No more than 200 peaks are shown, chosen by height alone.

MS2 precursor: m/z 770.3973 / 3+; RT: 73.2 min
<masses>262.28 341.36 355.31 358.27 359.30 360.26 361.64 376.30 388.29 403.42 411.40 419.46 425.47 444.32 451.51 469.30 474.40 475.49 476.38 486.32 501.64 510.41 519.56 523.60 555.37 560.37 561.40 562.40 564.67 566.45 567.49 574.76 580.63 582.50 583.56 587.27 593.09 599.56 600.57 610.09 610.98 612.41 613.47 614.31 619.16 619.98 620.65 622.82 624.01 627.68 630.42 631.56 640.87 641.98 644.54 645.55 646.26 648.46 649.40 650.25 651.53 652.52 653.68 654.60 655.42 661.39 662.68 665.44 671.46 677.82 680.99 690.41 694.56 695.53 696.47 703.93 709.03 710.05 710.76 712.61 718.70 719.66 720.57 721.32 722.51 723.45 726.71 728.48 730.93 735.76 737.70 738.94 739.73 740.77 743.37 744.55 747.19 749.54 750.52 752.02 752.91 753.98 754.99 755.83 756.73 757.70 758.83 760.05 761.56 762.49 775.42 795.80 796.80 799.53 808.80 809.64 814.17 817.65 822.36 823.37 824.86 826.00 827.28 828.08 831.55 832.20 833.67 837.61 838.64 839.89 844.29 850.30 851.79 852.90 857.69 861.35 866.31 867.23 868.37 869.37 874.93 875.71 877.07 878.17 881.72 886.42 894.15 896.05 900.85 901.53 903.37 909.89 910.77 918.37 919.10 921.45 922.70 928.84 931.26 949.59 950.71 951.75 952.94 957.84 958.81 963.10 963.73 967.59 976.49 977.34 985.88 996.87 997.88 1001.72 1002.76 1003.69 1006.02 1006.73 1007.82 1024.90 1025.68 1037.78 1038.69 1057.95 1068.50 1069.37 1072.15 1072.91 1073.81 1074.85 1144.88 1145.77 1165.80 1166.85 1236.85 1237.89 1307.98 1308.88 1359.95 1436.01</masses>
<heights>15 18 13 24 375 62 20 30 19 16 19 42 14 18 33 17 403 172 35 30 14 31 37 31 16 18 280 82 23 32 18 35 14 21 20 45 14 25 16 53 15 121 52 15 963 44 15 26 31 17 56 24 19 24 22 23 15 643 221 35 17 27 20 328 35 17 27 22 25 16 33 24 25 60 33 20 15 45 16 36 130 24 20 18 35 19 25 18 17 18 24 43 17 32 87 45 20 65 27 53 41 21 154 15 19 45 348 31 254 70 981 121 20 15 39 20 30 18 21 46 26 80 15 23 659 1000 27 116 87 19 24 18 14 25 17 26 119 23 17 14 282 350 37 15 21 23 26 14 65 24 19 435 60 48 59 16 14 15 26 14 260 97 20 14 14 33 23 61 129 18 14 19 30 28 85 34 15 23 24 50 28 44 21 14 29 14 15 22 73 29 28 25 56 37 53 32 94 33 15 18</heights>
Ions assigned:
359.30  y(3)
360.26  y(3) isotope
474.40  y(4)
475.49  y(4) isotope
561.40  y(5)
562.40  y(5) isotope
619.16  b(9)^2
630.42  y(6)-18
631.56  y(6)-18 isotope
648.46  y(6)
649.40  y(6) isotope
654.60  b(10)^2
718.70  b(11)^2
722.51  b(4)
723.45  b(4) isotope
761.56  y(7)
762.49  y(7) isotope
831.55  b(13)^2
837.61  b(5)
866.31  b(14)-18^2
874.93  b(14)^2
894.15  y(17)^2
909.89  b(15)-18^2
950.71  b(6)
951.75  b(6) isotope
976.49  b(16)^2
1002.76  y(9)
1003.69  y(9) isotope
1037.78  b(7)
1038.69  b(7) isotope
1073.81  y(10)
1074.85  y(10) isotope
1165.80  b(8)
1166.85  b(8) isotope
1236.85  b(9)
1237.89  b(9) isotope
1307.98  b(10)
1308.88  b(10) isotope
Best hit: [TMTpro]-AM[Oxidation]QADISQAAQILSSDPSR
Confidence: almost certain
Modifications: a TMTpro tag on the N-terminus and oxidation on M2
Elemental formula: C89[13C]7H162N26[15N]2O35S
Precursor error: +2.0 ppm
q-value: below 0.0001
Species: Homo sapiens

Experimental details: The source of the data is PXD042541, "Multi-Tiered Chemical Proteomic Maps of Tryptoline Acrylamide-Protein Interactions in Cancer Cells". The biological material was derived from Homo sapiens. Experimental condition: strain: Ramos; material: cells. The enzyme used for digestion was trypsin. The fragmentation method was CID. Fragment tolerance: 0.5 m/z.